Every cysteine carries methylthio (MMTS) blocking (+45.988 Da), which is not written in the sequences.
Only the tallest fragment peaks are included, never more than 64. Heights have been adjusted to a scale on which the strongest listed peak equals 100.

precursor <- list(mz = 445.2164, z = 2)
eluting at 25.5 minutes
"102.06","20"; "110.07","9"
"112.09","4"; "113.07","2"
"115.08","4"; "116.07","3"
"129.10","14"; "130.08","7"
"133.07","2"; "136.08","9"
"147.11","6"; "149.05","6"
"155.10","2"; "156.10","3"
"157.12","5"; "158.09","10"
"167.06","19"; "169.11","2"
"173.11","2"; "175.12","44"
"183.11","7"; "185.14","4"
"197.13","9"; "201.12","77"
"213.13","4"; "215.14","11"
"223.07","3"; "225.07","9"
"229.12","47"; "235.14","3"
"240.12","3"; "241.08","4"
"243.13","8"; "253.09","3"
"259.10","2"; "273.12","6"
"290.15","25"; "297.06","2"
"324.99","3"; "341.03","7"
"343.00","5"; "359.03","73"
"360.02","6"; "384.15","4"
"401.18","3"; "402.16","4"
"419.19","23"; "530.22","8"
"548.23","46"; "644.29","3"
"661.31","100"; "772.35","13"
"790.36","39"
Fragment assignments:
175.12: y1+
290.15: y2+
419.19: y3+
548.23: y4+
661.31: y5+
790.36: y6+
229.12: b2+
273.12: y2-NH3+
401.18: y3-H2O+
402.16: y3-NH3+
530.22: y4-H2O+
644.29: y5-NH3+
772.35: y6-H2O+
201.12: a2+
215.14: int(EI-CO)
243.13: int(EI)
102.06: E immonium
112.09: R-NH3 immonium
Ranked matches:
1. VEIEEDR [99%]
Modified residues: none
Monoisotopic mass: 888.4189 Da
Cleavages seen: 6 of 6
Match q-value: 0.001
Residues the ladder does not order: none

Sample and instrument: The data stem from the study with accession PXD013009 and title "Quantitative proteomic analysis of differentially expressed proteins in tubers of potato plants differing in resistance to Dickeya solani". Source organism: Solanum tuberosum. Lyophilized tuber tissue solubilized in ammonium bicarbonate/SDS, acetone precipitated, Lys-C and trypsin digested; nanoACQUITY BEH C18 nano-LC (5-35% acetonitrile, 180 min) coupled to Q Exactive, data-dependent MS/MS. Experimental condition: material: tuber tissue. The proteins had been digested by trypsin. For these measurements the instrument was Q Exactive.